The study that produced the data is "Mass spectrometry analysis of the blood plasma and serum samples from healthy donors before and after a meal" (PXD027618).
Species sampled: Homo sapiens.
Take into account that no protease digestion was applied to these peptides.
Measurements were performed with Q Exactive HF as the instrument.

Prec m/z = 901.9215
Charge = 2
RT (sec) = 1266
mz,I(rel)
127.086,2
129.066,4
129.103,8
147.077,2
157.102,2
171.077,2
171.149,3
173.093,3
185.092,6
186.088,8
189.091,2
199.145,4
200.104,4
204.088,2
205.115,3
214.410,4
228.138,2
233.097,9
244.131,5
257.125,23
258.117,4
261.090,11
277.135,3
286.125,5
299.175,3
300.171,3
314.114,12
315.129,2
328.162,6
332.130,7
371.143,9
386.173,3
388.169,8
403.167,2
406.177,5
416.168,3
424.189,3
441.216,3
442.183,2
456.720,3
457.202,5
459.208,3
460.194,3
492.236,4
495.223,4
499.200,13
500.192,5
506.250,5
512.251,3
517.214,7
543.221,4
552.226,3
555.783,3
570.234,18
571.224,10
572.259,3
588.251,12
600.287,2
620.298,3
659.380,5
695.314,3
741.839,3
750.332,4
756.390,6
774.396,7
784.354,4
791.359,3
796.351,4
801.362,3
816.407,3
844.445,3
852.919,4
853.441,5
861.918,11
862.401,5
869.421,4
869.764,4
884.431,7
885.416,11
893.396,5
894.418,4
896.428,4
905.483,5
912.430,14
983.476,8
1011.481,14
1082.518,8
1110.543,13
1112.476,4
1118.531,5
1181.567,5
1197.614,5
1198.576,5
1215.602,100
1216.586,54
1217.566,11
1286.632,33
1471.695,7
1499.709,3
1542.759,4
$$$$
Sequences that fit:
- EMAGQAPSQEDRAQVVS (confidence 0.99)
PTMs: none; Chemical formula: C72H119N23O29S; Monoisotopic mass: 1801.8265 Da; Precursor error: +1.1 ppm; Matched intensity: 49%; Cleavages seen: 9 of 16; Source protein: Talin-1 (TLN1, Q9Y490); Protein positions: 1287-1303; Species: Homo sapiens
Fragment annotation: 129.066 [int AG], 171.149 [int VV-CO], 185.092 [int PS], 186.088 [int GQ], 199.145 [int VV], 200.104 [int QA], 205.115 [y2+], 233.097 [a2+], 257.125 [int AGQ], 261.090 [b2+], 314.114 [b3-H2O+], 328.162 [int AGQA], 332.130 [b3+], 371.143 [b4-H2O+], 499.200 [b5-H2O+], 517.214 [b5+], 570.234 [b6-H2O+], 571.224 [b6-NH3+], 588.251 [b6+], 659.380 [y6+], 750.332 [b14++], 756.390 [y7-H2O+], 774.396 [y7+], 791.359 [b15-NH3++], 893.396 [precursor-NH3++], 1118.531 [y10+], 1198.576 [y11-NH3+], 1215.602 [y11+], 1286.632 [y12+], 1471.695 [y14+], 1542.759 [y15+]